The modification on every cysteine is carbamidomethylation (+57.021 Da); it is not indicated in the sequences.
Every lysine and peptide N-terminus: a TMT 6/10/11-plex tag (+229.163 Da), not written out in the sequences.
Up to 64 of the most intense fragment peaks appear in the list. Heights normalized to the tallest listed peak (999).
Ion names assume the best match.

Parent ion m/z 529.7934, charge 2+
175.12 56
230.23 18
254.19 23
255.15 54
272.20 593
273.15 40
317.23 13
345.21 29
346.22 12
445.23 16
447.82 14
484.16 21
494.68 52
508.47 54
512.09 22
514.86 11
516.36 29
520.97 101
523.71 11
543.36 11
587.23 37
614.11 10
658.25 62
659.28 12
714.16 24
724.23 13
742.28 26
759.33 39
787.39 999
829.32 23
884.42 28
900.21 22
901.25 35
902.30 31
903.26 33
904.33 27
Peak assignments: 175.12 (y1) | 254.19 (y2-H2O) | 255.15 (y2-NH3) | 272.20 (y2) | 516.36 (b4) | 520.97 (parent-H2O++) | 587.23 (b5) | 658.25 (b6) | 659.28 (b6 isotope) | 742.28 (y8) | 759.33 (a7) | 787.39 (b7) | 884.42 (b8)
Candidates:
1) SGAAAAEPR	almost certain
Theoretical neutral mass: 1057.5719 Da
Precursor error: +0.3 ppm
Share of listed intensity explained: 79%
Cleavages seen: 6 of 8
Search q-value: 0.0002
From protein: Coiled-coil domain containing 92B (Ccdc92b, Q5SUE3)
Protein positions: 192-200
Protein's organism: Mus musculus
Measured neutral mass: 1057.572 Da

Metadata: Derived from Mus musculus. Peptides were produced with trypsin as the protease. The method of fragmentation was CID. Low-resolution MS/MS; allow 0.5 m/z on fragment masses.